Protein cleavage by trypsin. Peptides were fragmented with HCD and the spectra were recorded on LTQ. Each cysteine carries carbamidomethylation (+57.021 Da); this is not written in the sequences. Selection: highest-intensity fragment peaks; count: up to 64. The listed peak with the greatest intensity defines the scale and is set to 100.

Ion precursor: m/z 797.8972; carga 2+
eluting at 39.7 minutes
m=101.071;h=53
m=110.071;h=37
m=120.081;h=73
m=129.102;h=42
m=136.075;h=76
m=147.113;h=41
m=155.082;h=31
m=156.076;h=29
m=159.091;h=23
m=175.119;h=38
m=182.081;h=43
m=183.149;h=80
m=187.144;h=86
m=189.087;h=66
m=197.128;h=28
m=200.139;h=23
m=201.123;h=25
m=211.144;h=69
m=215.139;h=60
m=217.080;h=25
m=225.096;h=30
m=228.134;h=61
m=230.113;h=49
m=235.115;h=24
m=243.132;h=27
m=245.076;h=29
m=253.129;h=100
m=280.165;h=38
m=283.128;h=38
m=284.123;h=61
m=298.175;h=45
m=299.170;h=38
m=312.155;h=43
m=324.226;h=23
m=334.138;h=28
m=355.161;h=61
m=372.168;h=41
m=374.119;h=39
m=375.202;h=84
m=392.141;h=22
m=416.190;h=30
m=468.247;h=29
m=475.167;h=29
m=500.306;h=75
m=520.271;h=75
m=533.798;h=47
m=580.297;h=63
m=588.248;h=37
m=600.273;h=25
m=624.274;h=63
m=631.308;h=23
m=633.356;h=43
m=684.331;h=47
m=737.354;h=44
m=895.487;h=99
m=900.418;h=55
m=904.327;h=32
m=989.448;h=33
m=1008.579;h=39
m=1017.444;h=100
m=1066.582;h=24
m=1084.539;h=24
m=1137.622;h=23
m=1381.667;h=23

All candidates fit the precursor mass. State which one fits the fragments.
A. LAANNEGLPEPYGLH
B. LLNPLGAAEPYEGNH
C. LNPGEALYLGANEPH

Option C.

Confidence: very strong
Marked peaks: [(156.076, "y1"), (253.129, "y2"), (624.274, "y6"), (737.354, "y7"), (900.418, "y8"), (1084.539, "y10"), (684.331, "y13 2+"), (228.134, "b2"), (200.139, "a2"), (110.071, "imm. H"), (136.075, "imm. Y")]